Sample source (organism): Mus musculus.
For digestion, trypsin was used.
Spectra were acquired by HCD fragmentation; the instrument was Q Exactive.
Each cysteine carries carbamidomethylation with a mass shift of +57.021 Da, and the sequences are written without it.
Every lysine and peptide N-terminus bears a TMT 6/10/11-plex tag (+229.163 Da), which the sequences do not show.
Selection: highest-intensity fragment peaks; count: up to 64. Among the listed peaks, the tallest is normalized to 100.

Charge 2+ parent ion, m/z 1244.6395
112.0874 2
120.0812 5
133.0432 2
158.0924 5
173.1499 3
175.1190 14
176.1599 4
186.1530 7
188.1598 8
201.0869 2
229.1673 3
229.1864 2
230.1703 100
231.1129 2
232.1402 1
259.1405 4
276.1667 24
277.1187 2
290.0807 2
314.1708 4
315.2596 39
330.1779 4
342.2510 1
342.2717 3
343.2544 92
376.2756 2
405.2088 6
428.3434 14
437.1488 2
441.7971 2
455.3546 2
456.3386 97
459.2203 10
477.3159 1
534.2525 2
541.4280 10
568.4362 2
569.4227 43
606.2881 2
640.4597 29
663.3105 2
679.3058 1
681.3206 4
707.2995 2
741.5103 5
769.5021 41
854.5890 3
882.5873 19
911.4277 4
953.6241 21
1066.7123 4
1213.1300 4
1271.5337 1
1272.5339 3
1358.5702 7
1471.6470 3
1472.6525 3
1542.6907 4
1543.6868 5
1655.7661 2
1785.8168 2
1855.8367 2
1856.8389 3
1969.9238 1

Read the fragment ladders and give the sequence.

A precursor at m/z 1244.6395 with charge 2+ means a neutral mass of 2487.264 Da.

y ions in order from the C-terminus, measured from water plus a proton (19.018):
y1 175.1190: +156.1012 = R
y2 276.1667: +101.0477 = T
y3 405.2088: +129.0421 = E
y4 534.2525: +129.0437 = E
y5 681.3206: +147.0681 = F
From the final y ion to the full peptide (MH+): 1806.95 = a gap (residues unknown)

For the b series, read from the N-terminus and start from a proton (1.007):
b1 343.2544: +342.2471 = L/I with the terminal +229.16
b2 456.3386: +113.0842 = L/I
b3 569.4227: +113.0841 = L/I
b4 640.4597: +71.0370 = A
b5 769.5021: +129.0424 = E
b6 882.5873: +113.0852 = L/I
b7 953.6241: +71.0368 = A
b8 1066.7123: +113.0882 = L/I

From b 1066.7123, y 681.3206 and the neutral mass: 741.25 = a gap (residues unknown)

That gives LLLAELAL[gap 741.25]FEETR; these steps do not settle the rest. L is written for L/I.

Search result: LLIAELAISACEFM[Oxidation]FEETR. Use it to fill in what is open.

SAC[Carbamidomethyl]EFM[Oxidation] weighs 741.246, for the gap of 741.25.
Total: 2487.259 Da calculated, 2487.264 Da from the precursor.

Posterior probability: 0.99
Interpreted peaks:
mz,ion
112.0874,immonium R-NH3
120.0812,immonium F
133.0432,immonium C(cam)
158.0924,y1-NH3
175.1190,y1
201.0869,AE internal
230.1703,tag ion
259.1405,y2-NH3
276.1667,y2
277.1187,EF internal
290.0807,CE internal
314.1708,IAE internal
315.2596,a1
343.2544,b1
405.2088,y3
428.3434,a2
437.1488,CEF internal
456.3386,b2
534.2525,y4
541.4280,a3
569.4227,b3
640.4597,b4
663.3105,y5-H2O
681.3206,y5
741.5103,a5
769.5021,b5
854.5890,a6
882.5873,b6
911.4277,y7-CH4SO
953.6241,b7
1066.7123,b8
1271.5337,y10-CH4SO
1358.5702,y11-CH4SO
1471.6470,y12-CH4SO
1472.6525,y12-CH4SO+i
1542.6907,y13-CH4SO
1543.6868,y13-CH4SO+i
1655.7661,y14-CH4SO